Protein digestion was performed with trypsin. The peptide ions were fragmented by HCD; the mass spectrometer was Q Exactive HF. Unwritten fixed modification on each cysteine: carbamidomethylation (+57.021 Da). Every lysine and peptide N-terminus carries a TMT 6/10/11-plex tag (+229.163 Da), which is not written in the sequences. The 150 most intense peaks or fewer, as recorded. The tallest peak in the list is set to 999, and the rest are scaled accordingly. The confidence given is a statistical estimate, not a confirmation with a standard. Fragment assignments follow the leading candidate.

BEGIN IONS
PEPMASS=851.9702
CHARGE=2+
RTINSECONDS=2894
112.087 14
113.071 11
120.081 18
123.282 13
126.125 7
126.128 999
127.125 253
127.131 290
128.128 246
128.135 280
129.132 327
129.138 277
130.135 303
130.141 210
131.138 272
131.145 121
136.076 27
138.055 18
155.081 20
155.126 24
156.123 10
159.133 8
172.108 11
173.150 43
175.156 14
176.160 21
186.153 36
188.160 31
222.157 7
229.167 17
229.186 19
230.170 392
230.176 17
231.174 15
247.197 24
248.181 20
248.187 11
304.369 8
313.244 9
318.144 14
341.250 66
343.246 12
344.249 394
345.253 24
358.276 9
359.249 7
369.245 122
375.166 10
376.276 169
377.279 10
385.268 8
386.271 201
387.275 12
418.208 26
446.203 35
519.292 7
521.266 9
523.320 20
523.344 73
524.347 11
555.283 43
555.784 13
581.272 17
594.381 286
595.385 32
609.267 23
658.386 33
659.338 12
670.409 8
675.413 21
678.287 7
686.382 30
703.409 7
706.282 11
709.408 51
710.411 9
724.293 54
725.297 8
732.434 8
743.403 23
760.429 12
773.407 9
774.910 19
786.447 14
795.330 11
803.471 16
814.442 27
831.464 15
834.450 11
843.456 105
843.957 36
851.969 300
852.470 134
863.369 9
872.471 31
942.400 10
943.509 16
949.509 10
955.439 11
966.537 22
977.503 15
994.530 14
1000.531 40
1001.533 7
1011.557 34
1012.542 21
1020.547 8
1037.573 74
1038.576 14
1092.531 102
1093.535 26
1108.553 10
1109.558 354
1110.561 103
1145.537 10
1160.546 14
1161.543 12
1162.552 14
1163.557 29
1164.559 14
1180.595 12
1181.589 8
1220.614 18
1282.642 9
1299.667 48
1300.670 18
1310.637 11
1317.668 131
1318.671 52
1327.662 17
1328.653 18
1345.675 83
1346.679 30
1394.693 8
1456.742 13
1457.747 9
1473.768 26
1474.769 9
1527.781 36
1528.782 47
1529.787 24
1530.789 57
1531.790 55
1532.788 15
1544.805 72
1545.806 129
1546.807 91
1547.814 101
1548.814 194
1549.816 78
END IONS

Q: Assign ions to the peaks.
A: y1 = 376.276; y2 = 523.344; y3 = 594.381; y4 = 709.408; y5 = 872.471; y6 = 943.509; y7 = 1000.531; y9 = 1220.614; y10 = 1317.668; y10++ = 659.338; b1 = 386.271; b4 = 703.409; b5 = 760.429; b6 = 831.464; b7 = 994.530; b8 = 1109.558; b8++ = 555.283; b9 = 1180.595; b10 = 1327.662; y1-NH3 = 359.249; y10-H2O = 1299.667; b3-NH3 = 523.320; b4-NH3 = 686.382; b5-NH3 = 743.403; b6-NH3 = 814.442; b7-NH3 = 977.503; b8-NH3 = 1092.531; b9-NH3 = 1163.557; b10-NH3 = 1310.637; a1 = 358.276; a4 = 675.413; a5 = 732.434; a6 = 803.471; a7 = 966.537; precursor-NH3++ = 843.456; precursor++ = 851.969; internal PG = 155.081; internal PGY = 318.144; internal PGYG = 375.166; internal PGYGA = 446.203; internal PGYGAY = 609.267; imm(R-NH3) = 112.087; imm(F) = 120.081; imm(Y) = 136.076; whole tag = 230.170; reporter ion = 126.125; reporter ion = 126.128; reporter ion = 127.125; reporter ion = 127.131; reporter ion = 128.128; reporter ion = 128.135; reporter ion = 129.132; reporter ion = 129.138; reporter ion = 130.135; reporter ion = 130.141; reporter ion = 131.138; reporter ion = 131.145; whole tag iso1 = 231.174; y1 iso1 = 377.279; b1 iso1 = 387.275; y2 iso1 = 524.347; b8++ iso1 = 555.784; y3 iso1 = 595.385; y4 iso1 = 710.411; precursor-NH3++ iso1 = 843.957; precursor++ iso1 = 852.470; y7 iso1 = 1001.533; b8-NH3 iso1 = 1093.535; b8 iso1 = 1110.561; b9-NH3 iso1 = 1164.559; b9 iso1 = 1181.589; y10-H2O iso1 = 1300.670; y10 iso1 = 1318.671

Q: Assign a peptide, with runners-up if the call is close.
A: RPGYGAYDAFK, 0.99

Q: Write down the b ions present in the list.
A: b1, b4, b5, b6, b7, b8, b9 and b10.

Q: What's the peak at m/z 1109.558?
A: The peak at m/z 1109.558 is b8: the first 8 residues (RPGYGAYD), charge 1+.

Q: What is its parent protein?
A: Eukaryotic translation initiation factor 2 subunit 1 (EIF2S1, P05198), residues 144 to 154.